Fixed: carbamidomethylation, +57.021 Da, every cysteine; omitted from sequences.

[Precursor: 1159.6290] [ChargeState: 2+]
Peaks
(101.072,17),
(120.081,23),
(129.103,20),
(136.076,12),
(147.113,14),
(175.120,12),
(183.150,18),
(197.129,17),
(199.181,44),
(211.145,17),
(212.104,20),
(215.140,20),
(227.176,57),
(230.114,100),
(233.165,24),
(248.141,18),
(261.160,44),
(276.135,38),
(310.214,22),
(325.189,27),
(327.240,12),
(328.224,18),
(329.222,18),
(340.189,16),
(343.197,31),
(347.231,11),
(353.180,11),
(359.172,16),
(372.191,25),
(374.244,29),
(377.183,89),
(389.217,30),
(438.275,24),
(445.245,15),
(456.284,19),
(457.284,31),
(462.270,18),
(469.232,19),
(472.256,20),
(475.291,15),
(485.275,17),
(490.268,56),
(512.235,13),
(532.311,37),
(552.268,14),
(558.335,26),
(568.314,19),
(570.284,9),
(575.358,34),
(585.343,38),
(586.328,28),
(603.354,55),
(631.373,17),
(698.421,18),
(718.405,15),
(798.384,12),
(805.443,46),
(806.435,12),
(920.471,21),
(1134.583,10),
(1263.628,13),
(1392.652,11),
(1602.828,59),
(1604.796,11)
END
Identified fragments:
- 147.113: y1
- 347.231: y3
- 475.291: y4
- 532.311: y5
- 631.373: y6
- 718.405: y7
- 805.443: y8
- 920.471: y9
- 1263.628: y12
- 1602.828: y15
- 227.176: b2
- 328.224: b3
- 456.284: b4
- 603.354: b5
- 129.103: y1-H2O
- 329.222: y3-H2O
- 457.284: y4-H2O
- 310.214: b3-H2O
- 438.275: b4-H2O
- 585.343: b5-H2O
- 586.328: b5-NH3
- 698.421: b6-H2O
- 199.181: a2
- 575.358: a5
- 183.150: int. IP-CO
- 197.129: int. LT-H2O
- 211.145: int. IP
- 212.104: int. TQ-H2O
- 215.140: int. LT
- 230.114: int. TQ
- 233.165: int. FI-CO
- 248.141: int. QF-CO
- 261.160: int. FI
- 276.135: int. QF
- 325.189: int. LTQ-H2O
- 340.189: int. PLE
- 343.197: int. LTQ
- 359.172: int. TQF-H2O
- 372.191: int. SVGQ
- 377.183: int. TQF
- 389.217: int. QFI
- 469.232: int. PLEE
- 490.268: int. LTQF
- 101.072: imm(Q)
- 120.081: imm(F)
Top hit: LLTQFIPLEETLDSSVGQTVK
Posterior probability: 99%
Modifications: none
Calculated monoisotopic mass: 2317.2417 Da
Intensity explained: 82%
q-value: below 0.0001
Source protein: Pro-apoptotic serine protease nma111 (nma111, Q7S9D2)
Species: Neurospora crassa
Neutral mass: 2317.243 Da

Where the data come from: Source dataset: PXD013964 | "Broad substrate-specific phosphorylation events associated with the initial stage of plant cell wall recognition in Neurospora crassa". Organism of origin: Neurospora crassa. Sample conditions: strain: FGSC 2489; genotype: wild type; medium: Vogel's salts, pre-grown on 2% sucrose; treatment: cellobiose; dose: 0.5%; time: 2 minute. Enzyme used for proteolysis: trypsin. Analysis was carried out on Q Exactive.